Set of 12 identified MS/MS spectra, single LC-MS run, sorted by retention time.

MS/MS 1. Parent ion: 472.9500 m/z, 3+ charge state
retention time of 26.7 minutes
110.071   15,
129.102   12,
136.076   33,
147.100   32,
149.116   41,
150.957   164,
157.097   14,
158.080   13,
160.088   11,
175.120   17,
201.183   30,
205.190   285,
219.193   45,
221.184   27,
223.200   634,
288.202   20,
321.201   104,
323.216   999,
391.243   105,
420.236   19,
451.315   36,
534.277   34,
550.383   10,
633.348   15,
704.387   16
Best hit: [iTRAQ8plex]-DNVAYVK[iTRAQ8plex] - 90%
Elemental formula: C50[13C]14H105N15[15N]2O18
Bonds covered: 6 of 6
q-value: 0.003
Fragment ions: imm(Y) at 136.08; b(1) at 420.24; y(1) at 451.32; b(2) at 534.28; y(2) at 550.38; b(3) at 633.35; b(4) at 704.39

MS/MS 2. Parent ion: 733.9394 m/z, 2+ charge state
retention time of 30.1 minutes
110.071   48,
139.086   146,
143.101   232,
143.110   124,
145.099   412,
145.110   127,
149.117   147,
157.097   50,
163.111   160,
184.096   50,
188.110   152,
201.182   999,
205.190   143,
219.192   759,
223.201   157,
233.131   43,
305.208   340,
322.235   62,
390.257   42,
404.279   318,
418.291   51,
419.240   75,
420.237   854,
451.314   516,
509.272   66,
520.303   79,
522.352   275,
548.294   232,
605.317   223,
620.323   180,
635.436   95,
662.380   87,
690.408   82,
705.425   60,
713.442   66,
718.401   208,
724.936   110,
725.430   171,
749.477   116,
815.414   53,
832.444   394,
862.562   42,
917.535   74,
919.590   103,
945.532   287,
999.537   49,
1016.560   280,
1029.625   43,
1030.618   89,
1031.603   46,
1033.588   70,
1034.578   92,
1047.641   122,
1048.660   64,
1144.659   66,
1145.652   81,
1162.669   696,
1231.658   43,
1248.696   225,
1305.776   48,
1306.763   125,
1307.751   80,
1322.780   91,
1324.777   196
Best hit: [iTRAQ8plex]-DQGLNLAK[iTRAQ8plex] - 99%
Elemental formula: C50[13C]14H111N17[15N]2O19
Bonds covered: 7 of 7
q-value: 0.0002
Fragment ions: b(1) at 420.24; y(1) at 451.31; a(2) at 520.30; y(2) at 522.35; b(2) at 548.29; b(3) at 605.32; y(3) at 635.44; a(4) at 690.41; b(4) at 718.40; prec-H2O²⁺ at 724.94; prec-NH3²⁺ at 725.43; y(4) at 749.48; b(5)-NH3 at 815.41; b(5) at 832.44; y(5) at 862.56; a(6) at 917.54; y(6) at 919.59; b(6) at 945.53; b(7)-NH3 at 999.54; b(7) at 1016.56; y(7)-NH3 at 1030.62; y(7) at 1047.64

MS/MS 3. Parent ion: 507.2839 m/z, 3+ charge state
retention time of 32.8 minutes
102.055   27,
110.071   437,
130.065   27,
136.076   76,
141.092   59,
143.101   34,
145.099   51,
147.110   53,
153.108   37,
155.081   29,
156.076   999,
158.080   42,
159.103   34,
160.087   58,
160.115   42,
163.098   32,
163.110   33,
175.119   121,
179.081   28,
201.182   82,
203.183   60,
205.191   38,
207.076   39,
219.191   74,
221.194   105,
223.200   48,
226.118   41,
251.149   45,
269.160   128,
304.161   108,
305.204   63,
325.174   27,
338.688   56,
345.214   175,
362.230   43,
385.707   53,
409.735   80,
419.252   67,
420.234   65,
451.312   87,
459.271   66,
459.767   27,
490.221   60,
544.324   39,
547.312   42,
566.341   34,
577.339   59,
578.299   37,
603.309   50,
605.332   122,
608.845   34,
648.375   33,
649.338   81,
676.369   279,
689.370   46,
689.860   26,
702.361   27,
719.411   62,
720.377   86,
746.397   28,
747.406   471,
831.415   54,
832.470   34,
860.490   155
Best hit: [iTRAQ8plex]-RLDEVIGEER - 90%
Elemental formula: C57[13C]7H110N19[15N]O22
Bonds covered: 7 of 9
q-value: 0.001
From protein: Tyrosine--tRNA ligase (C7M84_002630, A0A3R7MJV2)
Location: 112-121
Species: Penaeus vannamei
Fragment ions: imm(E) at 102.06; y(1) at 175.12; y(2) at 304.16; b(3)²⁺ at 345.21; b(4)²⁺ at 409.74; b(5)²⁺ at 459.27; y(4) at 490.22; b(7)²⁺ at 544.32; y(5) at 603.31; b(8)²⁺ at 608.85; y(7) at 831.42

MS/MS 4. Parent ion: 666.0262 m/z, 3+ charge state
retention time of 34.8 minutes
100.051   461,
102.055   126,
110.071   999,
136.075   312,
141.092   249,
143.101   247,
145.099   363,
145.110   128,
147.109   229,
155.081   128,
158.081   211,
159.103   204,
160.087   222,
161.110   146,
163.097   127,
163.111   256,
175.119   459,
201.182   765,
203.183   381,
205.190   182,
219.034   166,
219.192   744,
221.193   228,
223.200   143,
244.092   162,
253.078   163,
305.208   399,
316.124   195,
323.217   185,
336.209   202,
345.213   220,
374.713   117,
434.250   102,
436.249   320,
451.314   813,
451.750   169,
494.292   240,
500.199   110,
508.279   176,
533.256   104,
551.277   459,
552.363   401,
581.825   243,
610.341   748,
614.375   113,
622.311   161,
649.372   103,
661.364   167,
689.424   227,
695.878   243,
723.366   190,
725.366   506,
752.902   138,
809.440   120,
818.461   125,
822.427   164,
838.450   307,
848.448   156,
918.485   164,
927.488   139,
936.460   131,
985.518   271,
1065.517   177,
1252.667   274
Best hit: [iTRAQ8plex]-MDATVNELEHTK[iTRAQ8plex] - 99%
Elemental formula: C71[13C]14H142N22[15N]2O28S
Bonds covered: 11 of 11
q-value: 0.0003
Fragment ions: imm(E) at 102.06; imm(H) at 110.07; tag ion at 305.21; y(3)-H2O²⁺ at 336.21; y(3)²⁺ at 345.21; b(1) at 436.25; y(1) at 451.31; b(2) at 551.28; y(2) at 552.36; b(3) at 622.31; y(3) at 689.42; b(4) at 723.37; y(4) at 818.46; b(5) at 822.43; b(6) at 936.46; b(7) at 1065.52

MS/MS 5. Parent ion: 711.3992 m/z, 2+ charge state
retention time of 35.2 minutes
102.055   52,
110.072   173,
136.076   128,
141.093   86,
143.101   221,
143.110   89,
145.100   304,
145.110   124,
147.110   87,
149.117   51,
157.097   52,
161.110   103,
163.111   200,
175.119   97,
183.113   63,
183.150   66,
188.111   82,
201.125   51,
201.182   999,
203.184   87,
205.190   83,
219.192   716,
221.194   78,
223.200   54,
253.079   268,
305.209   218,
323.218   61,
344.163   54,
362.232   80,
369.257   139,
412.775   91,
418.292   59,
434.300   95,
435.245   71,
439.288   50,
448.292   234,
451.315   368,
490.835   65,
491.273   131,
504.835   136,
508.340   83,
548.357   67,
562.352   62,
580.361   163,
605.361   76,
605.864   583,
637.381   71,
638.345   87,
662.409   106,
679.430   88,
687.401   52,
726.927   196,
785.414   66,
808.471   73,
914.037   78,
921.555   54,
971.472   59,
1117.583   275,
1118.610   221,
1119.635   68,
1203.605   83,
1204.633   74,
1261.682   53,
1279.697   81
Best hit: [iTRAQ8plex]-GEFFGEK[iTRAQ8plex] - 90%
Elemental formula: C52[13C]14H100N14[15N]2O18
Bonds covered: 6 of 6
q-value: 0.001
From protein: cGMP-dependent protein kinase (C7M84_011599, A0A3R7Q707)
Location: 435-441
Species: Penaeus vannamei
Fragment ions: imm(E) at 102.06; tag ion at 305.21; b(1) at 362.23; y(1) at 451.32; b(2) at 491.27; y(2)-H2O at 562.35; y(2) at 580.36; y(3) at 637.38; b(3) at 638.35; b(4) at 785.41; b(6) at 971.47

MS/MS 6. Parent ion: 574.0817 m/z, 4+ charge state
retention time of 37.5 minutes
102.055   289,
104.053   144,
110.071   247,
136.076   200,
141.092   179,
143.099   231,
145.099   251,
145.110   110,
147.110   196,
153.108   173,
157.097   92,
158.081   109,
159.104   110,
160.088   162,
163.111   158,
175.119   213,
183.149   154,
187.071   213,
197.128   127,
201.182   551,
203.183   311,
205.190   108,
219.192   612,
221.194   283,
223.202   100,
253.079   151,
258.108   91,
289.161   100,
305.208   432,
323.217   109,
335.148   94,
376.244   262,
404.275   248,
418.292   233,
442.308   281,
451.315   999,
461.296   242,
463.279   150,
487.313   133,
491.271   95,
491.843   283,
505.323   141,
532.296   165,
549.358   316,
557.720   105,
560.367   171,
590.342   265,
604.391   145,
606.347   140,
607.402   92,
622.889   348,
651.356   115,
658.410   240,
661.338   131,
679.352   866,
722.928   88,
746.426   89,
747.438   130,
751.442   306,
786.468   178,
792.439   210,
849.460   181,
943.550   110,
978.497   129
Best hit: [iTRAQ8plex]-ASSELGEAFDVK[iTRAQ8plex]K[iTRAQ8plex] - 99%
Elemental formula: C81[13C]21H169N24[15N]3O31
Bonds covered: 11 of 12
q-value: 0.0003
From protein: DUF885 domain-containing protein (C7M84_006195, A0A423TFI1)
Location: 600-612
Species: Penaeus vannamei
Fragment ions: imm(E) at 102.06; internal GEA at 258.11; tag ion at 305.21; b(1) at 376.24; y(2)²⁺ at 442.31; y(1) at 451.32; b(2) at 463.28; y(3)²⁺ at 491.84; b(3)-H2O at 532.30; y(4)²⁺ at 549.36; y(5)²⁺ at 622.89; a(4) at 651.36; y(6)²⁺ at 658.41; b(4)-H2O at 661.34; b(4) at 679.35; y(7)²⁺ at 722.93; y(8)²⁺ at 751.44; b(5) at 792.44; b(6) at 849.46; b(7) at 978.50

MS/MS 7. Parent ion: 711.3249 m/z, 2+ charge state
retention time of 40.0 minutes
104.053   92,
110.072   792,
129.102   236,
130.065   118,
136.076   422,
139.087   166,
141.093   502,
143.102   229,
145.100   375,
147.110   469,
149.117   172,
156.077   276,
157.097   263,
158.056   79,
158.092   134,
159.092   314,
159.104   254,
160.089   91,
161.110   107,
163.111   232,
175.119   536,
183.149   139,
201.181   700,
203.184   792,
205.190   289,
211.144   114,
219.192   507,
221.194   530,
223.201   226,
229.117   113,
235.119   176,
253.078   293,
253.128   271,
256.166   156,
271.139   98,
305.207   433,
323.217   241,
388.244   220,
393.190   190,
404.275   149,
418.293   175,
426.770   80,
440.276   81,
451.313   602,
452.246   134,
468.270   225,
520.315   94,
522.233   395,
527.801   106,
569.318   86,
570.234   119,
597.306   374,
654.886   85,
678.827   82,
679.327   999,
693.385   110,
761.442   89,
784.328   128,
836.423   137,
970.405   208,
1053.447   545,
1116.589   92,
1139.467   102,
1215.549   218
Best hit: [iTRAQ8plex]-M[Oxidation]WFDESMR - 90%
Elemental formula: C55[13C]7H92N15[15N]O18S2
Bonds covered: 5 of 7
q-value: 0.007
Fragment ions: imm(M) at 104.05; y(1)-NH3 at 158.09; imm(W) at 159.09; y(1) at 175.12; y(3) at 393.19; b(1) at 452.25; y(4) at 522.23; prec-CH4SO²⁺ at 679.33; y(6) at 784.33; b(4)-CH4SO at 836.42; y(7) at 970.41

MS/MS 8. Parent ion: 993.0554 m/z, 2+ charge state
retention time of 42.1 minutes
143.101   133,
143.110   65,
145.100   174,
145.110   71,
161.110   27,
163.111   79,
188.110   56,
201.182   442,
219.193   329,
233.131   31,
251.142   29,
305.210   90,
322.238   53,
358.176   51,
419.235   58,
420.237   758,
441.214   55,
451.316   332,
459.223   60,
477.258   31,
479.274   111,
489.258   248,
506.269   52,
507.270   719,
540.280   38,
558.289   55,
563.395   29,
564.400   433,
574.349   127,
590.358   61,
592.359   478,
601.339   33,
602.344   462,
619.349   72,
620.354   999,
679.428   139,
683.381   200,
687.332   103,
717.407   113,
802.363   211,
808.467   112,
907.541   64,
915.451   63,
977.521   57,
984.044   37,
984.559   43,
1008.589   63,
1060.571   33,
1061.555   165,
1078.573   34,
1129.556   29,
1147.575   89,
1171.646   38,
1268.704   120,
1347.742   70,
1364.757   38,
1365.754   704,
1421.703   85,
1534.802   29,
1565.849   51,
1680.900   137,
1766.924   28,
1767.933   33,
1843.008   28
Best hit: [iTRAQ8plex]-DSLPPYTVEDLK[iTRAQ8plex] - 99%
Elemental formula: C76[13C]14H145N19[15N]2O28
Bonds covered: 11 of 11
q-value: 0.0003
Fragment ions: tag ion at 305.21; internal PPY at 358.18; b(1) at 420.24; y(1) at 451.32; internal PPYT at 459.22; a(2) at 479.27; b(2)-H2O at 489.26; b(2) at 507.27; internal PPYTV at 558.29; y(2) at 564.40; a(3) at 592.36; b(3)-H2O at 602.34; b(3) at 620.35; y(3) at 679.43; y(9)²⁺ at 683.38; internal PPYTVE at 687.33; b(4) at 717.41; y(4) at 808.47; y(5) at 907.54; b(6) at 977.52; prec-H2O²⁺ at 984.04; y(6) at 1008.59; b(7)-H2O at 1060.57; b(7) at 1078.57; y(7) at 1171.65; y(8) at 1268.70; y(9)-H2O at 1347.74; y(9) at 1365.75; b(10) at 1421.70; b(11) at 1534.80; y(11) at 1565.85

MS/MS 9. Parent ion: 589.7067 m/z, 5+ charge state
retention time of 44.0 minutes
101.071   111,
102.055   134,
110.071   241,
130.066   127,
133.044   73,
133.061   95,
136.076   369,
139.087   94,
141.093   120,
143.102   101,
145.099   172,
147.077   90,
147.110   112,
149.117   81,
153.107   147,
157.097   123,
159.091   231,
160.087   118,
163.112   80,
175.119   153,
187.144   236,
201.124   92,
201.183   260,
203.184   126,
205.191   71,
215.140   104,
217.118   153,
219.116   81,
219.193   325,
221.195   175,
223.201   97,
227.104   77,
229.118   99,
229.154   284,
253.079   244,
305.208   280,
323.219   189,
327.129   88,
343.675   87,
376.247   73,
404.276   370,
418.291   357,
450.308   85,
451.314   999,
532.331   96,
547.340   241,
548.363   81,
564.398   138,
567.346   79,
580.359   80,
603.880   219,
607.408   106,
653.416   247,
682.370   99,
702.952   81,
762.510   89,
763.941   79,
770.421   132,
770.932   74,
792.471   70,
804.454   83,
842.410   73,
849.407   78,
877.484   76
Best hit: [iTRAQ8plex]-VYDC[Carbamidomethyl]FNSVEGQQLQHEVGVK[iTRAQ8plex] - 90%
Elemental formula: C115[13C]14H202N34[15N]2O40S
Bonds covered: 7 of 19
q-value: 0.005
From protein: Gamma-interferon-inducible lysosomal thiol reductase (C7M84_018780, A0A423SGN1)
Location: 137-156
Species: Penaeus vannamei
Fragment ions: imm(Q) at 101.07; imm(E) at 102.06; imm(H) at 110.07; imm(C(cam)) at 133.04; imm(Y) at 136.08; b(1) at 404.28; y(1) at 451.31; b(2) at 567.35; y(3) at 607.41; b(3) at 682.37; y(11)²⁺ at 763.94; b(4) at 842.41

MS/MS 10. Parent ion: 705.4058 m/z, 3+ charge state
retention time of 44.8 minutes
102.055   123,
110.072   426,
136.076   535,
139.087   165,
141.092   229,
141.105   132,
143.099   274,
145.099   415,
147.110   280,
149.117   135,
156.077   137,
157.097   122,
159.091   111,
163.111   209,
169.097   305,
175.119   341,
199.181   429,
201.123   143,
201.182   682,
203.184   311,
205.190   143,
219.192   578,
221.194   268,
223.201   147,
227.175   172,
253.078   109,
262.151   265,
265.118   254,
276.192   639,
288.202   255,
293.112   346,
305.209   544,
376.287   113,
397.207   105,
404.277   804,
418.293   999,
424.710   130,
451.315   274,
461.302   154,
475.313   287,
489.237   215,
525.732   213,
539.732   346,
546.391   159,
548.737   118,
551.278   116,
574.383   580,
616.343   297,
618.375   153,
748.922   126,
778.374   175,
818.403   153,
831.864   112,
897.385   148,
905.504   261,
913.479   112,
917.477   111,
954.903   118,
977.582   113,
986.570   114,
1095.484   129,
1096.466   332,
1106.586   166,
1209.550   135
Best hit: [iTRAQ8plex]-VVDK[iTRAQ8plex]FVGLQEESR - 90%
Elemental formula: C80[13C]14H156N24[15N]2O28
Bonds covered: 6 of 12
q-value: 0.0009
From protein: Thioredoxin 2 (C7M84_002806, A0A423TPU1)
Location: 127-139
Species: Penaeus vannamei
Fragment ions: imm(E) at 102.06; y(1) at 175.12; y(2) at 262.15; a(1) at 376.29; b(1) at 404.28; b(3) at 618.38; y(10)²⁺ at 748.92; y(7) at 818.40; y(8) at 917.48

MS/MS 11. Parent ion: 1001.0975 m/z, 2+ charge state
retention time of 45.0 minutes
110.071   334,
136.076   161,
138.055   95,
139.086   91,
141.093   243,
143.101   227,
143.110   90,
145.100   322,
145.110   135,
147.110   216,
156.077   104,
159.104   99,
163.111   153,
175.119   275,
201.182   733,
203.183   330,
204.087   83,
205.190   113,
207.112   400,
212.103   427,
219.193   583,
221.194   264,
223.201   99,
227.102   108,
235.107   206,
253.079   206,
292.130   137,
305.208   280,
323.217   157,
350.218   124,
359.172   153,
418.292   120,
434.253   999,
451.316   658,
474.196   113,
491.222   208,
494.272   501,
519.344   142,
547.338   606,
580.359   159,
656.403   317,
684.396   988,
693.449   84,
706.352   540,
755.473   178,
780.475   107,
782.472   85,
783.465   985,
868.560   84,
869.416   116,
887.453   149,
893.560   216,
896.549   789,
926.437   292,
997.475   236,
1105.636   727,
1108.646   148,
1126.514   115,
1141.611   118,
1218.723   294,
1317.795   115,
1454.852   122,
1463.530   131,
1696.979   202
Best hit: [iTRAQ8plex]-ELHVIPDLSLEK[iTRAQ8plex] - 99%
Elemental formula: C77[13C]14H153N21[15N]2O26
Bonds covered: 10 of 11
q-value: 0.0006
From protein: LRRCT domain-containing protein (C7M84_008875, A0A423T8D0)
Location: 39-50
Species: Penaeus vannamei
Fragment ions: imm(H) at 110.07; internal LHV at 350.22; b(1) at 434.25; y(1) at 451.32; a(2) at 519.34; b(2) at 547.34; y(2) at 580.36; a(3) at 656.40; b(3) at 684.40; y(3) at 693.45; a(4) at 755.47; y(4) at 780.48; b(4) at 783.47; a(5) at 868.56; y(5) at 893.56; b(5) at 896.55; y(7) at 1105.64; y(8) at 1218.72; y(9) at 1317.80; y(10) at 1454.85

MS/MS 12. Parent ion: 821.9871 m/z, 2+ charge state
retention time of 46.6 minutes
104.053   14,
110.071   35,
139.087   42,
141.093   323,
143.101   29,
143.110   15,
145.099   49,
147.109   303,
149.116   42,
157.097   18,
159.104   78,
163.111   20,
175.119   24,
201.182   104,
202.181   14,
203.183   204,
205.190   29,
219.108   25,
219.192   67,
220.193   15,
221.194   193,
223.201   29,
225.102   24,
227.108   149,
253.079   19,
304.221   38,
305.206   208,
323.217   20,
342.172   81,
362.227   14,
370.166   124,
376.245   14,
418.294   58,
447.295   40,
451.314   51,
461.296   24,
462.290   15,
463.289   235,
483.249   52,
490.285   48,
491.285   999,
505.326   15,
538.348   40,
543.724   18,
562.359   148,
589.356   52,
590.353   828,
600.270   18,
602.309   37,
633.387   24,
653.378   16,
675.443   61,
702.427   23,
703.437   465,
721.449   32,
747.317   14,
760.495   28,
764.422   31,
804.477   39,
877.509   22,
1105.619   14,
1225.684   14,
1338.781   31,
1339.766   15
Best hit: [iTRAQ8plex]-LSQMILDSK[iTRAQ8plex] - 90%
Elemental formula: C58[13C]14H127N17[15N]2O21S
Bonds covered: 8 of 8
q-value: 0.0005
From protein: PCI domain-containing protein (C7M84_003718, A0A3R7MIP7)
Location: 330-338
Species: Penaeus vannamei
Fragment ions: imm(M) at 104.05; b(1) at 418.29; y(1) at 451.31; b(2) at 505.33; y(2) at 538.35; b(3) at 633.39; y(3) at 653.38; b(4) at 764.42; b(5) at 877.51; b(7) at 1105.62; y(8) at 1225.68

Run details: Organism(s): Penaeus vannamei. Sample conditions: material: hepatopancreas; treatment: white spot syndrome virus infection; time: 12 h post infection. Proteolysis was carried out with trypsin. Run on Q Exactive HF.